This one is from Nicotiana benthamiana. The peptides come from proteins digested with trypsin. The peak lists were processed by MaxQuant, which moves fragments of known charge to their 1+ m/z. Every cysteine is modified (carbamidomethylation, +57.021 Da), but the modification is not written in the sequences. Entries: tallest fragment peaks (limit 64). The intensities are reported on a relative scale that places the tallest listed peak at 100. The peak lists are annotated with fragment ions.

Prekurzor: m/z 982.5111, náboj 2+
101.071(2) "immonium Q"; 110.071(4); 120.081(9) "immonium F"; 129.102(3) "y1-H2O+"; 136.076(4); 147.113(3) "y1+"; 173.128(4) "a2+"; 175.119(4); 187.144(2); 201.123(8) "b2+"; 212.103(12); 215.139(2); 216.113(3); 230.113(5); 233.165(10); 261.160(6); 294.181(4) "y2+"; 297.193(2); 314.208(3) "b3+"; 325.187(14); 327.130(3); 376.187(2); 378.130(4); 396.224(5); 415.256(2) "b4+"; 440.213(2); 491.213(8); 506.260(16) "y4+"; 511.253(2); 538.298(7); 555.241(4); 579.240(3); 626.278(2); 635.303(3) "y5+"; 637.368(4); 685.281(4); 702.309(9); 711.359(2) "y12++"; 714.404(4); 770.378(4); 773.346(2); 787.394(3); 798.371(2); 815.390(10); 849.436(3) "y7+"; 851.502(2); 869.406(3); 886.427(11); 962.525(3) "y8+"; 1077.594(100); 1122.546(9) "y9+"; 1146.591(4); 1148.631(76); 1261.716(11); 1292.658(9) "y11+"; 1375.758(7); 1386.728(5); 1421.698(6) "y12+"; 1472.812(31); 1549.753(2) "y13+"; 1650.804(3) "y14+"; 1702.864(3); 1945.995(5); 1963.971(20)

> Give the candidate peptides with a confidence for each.
SLLTQEGICLTLEPDFK
Conf.: highly likely
Another precursor seems to contribute: LFDDPNIAPETIVSIYR/2 at m/z 982.01, with 175.119 (y1+), 261.160 (b2+), 376.187 (b3+), 491.213 (b4+), 538.298 (y4+), 637.368 (y5+), 702.309 (b6+), 815.390 (b7+), 851.502 (y7+), 886.427 (b8+), 1077.594 (y9+), 1148.631 (y10+), 1261.716 (y11+), 1375.758 (y12+), 1472.812 (y13+), 1702.864 (y15+)